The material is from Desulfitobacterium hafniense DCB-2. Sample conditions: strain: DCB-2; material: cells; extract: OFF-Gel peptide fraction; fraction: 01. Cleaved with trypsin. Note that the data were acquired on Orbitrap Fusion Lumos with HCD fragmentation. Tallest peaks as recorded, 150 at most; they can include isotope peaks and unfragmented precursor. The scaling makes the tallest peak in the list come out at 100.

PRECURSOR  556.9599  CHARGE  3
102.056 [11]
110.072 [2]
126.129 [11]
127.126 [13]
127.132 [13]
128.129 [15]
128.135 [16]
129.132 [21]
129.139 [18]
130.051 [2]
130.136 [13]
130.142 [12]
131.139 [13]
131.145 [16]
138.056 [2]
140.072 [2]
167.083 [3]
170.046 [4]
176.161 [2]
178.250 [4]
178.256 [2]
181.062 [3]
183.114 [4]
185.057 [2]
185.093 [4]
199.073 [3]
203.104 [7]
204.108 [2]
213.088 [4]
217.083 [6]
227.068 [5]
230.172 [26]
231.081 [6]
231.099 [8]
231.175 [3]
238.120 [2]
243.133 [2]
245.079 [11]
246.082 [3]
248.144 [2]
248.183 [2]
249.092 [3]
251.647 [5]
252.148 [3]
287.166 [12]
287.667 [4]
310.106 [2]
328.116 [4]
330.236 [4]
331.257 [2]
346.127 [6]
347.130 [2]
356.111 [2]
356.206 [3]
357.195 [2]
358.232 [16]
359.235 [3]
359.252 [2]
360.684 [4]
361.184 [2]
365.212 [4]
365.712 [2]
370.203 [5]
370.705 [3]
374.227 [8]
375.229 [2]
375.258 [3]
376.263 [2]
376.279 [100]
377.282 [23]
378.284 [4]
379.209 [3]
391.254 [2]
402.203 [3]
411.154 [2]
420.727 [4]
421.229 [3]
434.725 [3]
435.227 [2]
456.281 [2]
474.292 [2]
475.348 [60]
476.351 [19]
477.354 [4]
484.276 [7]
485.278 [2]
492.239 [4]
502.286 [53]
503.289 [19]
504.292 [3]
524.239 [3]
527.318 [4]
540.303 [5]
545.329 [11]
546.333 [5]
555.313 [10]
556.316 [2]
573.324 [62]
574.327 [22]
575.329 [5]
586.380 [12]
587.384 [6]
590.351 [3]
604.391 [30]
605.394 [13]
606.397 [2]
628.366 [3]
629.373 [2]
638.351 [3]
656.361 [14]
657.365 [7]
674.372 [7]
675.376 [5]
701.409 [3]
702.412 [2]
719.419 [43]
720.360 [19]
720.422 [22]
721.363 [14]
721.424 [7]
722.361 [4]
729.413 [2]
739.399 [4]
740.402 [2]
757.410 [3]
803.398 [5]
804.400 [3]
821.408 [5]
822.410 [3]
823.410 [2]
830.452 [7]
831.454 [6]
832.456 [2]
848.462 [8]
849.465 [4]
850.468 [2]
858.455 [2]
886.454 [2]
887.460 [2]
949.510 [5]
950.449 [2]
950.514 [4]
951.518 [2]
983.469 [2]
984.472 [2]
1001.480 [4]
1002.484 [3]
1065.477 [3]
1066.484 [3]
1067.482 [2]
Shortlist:
#1 [TMT6plex]-QQAM[Dioxidation]TEDEVK[TMT6plex] 0.90
Chemical formula: C63[13C]8H119N15[15N]2O26S; Precursor error: +8.2 ppm; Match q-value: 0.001; Protein match: peptidylprolyl isomerase (Dhaf_0132, B8FZB8); Position in protein: 126-135; Taxon: Desulfitobacterium hafniense; Observed mass: 1667.858 Da; Residues whose order the peaks leave open: Q2-M4
Annotation: 102.06: imm E | 126.13: reporter | 127.13: reporter | 127.13: reporter | 128.13: reporter | 128.14: reporter | 129.13: reporter | 129.14: reporter | 130.14: reporter | 130.14: reporter | 131.14: reporter | 131.15: reporter | 203.10: TE-CO internal | 204.11: TE-CO internal isotope | 213.09: TE-H2O internal | 217.08: ED-CO internal | 227.07: ED-H2O internal | 230.17: intact tag | 231.10: TE internal | 231.18: intact tag isotope | 245.08: ED internal | 246.08: ED internal isotope | 328.12: TED-H2O internal | 330.24: a1 | 346.13: TED internal | 347.13: TED internal isotope | 358.23: b1 | 359.24: b1 isotope | 359.25: y1-NH3 | 376.28: y1 | 377.28: y1 isotope | 378.28: y1 2nd isotope | 475.35: y2 | 476.35: y2 isotope | 477.35: y2 2nd isotope | 540.30: b3-NH3 | 586.38: y3-H2O | 587.38: y3-H2O isotope | 604.39: y3 | 605.39: y3 isotope | 606.40: y3 2nd isotope | 701.41: y4-H2O | 702.41: y4-H2O isotope | 719.42: y4 | 720.36: b4 | 720.42: y4 isotope | 721.36: b4 isotope | 721.42: y4 2nd isotope | 722.36: b4 2nd isotope | 803.40: b5-H2O | 804.40: b5-H2O isotope | 821.41: b5 | 822.41: b5 isotope | 823.41: b5 2nd isotope | 830.45: y5-H2O | 831.45: y5-H2O isotope | 832.46: y5-H2O 2nd isotope | 848.46: y5 | 849.47: y5 isotope | 850.47: y5 2nd isotope | 949.51: y6 | 950.45: b6 | 950.51: y6 isotope | 951.52: y6 2nd isotope | 1065.48: b7 | 1066.48: b7 isotope | 1067.48: b7 2nd isotope